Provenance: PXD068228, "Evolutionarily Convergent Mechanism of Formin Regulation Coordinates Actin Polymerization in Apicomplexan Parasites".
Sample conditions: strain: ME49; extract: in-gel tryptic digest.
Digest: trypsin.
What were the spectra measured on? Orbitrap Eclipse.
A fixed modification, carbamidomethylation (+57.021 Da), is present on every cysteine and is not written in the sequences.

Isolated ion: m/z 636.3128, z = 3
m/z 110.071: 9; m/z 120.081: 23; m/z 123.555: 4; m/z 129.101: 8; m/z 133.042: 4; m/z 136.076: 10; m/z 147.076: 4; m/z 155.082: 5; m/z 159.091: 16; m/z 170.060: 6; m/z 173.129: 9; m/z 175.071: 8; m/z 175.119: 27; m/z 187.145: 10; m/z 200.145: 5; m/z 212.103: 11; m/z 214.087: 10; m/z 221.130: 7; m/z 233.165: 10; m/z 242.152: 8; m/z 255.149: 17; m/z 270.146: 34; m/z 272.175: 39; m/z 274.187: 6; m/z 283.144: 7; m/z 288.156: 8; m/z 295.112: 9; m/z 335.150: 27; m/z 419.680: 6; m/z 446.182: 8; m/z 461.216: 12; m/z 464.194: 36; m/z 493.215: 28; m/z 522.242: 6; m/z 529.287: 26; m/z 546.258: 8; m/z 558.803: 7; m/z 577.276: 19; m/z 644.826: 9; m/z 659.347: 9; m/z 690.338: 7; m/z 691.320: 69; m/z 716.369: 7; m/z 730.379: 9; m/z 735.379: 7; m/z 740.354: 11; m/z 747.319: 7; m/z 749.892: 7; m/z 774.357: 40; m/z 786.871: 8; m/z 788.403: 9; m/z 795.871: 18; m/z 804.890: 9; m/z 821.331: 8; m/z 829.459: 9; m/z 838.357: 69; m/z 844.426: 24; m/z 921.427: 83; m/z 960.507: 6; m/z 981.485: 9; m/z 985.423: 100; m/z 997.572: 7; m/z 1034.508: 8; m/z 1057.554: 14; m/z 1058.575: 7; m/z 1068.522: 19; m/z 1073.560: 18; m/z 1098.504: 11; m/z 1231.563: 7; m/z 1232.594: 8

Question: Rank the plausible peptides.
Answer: WIQTFYSHNALQQDR
Match probability: 0.99

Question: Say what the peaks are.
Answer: 272.175 = a2, 175.119 = y1, 529.287 = b4, 844.426 = y7, 120.081 = imm F, 1068.522 = y9, 795.871 = y13-NH3^2+, 159.091 = imm W, 740.354 = y12^2+, 136.076 = imm Y, 981.485 = y8, 730.379 = y6, 110.071 = imm H, 659.347 = y5, 546.258 = y4, 1231.563 = y10
Further peaks fit a co-eluting peptide: SSIFM[+15.9949]NLECR [z=2] - 175.071 = b2, 288.156 = b3, 335.150 = y2, 464.194 = y3, 577.276 = y4, 691.320 = y5, 838.357 = y6, 985.423 = y7, 1098.504 = y8